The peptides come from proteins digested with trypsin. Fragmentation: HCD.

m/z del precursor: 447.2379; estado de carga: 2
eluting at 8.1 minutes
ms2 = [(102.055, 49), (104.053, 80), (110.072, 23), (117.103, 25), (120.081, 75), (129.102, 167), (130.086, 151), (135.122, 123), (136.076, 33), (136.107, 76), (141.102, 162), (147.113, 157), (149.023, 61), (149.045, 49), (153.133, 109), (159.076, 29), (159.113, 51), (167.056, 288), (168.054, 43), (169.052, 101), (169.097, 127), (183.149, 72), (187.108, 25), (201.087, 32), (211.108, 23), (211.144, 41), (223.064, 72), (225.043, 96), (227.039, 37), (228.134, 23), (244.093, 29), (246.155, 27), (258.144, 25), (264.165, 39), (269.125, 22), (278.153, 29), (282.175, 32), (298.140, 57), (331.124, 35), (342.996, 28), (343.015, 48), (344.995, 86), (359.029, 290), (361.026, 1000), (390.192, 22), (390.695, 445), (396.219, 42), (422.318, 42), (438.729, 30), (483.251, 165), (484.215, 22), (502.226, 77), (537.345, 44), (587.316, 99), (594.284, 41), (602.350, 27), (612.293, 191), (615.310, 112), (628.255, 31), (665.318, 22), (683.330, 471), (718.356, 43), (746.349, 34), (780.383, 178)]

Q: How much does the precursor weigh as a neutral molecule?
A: By the relation M = (m/z − 1.00728) × 2, M is 892.461 Da.

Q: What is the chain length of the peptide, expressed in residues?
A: Length: 8 residues.

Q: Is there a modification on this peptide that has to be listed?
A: Yep: a heavy SILAC label on K8.

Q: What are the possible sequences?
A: LPAESNEK[Label:13C(6)]
ID confidence: 99%
Other candidates: none in contention

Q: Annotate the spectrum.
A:
683.330  y6
390.695  y7^2
612.293  b6
780.383  y7
483.251  y4
135.122  y1-H2O
153.133  y1
136.107  y1-NH3
183.149  a2
298.140  y5-NH3^2
102.055  immonium E
396.219  y3
594.284  b6-H2O
211.144  b2
264.165  y2-H2O
331.124  internal ESN
282.175  y2
628.255  internal PAESNE
665.318  y6-H2O

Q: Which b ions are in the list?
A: b2 and b6.

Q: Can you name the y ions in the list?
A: y1, y2, y3, y4, y6 and y7.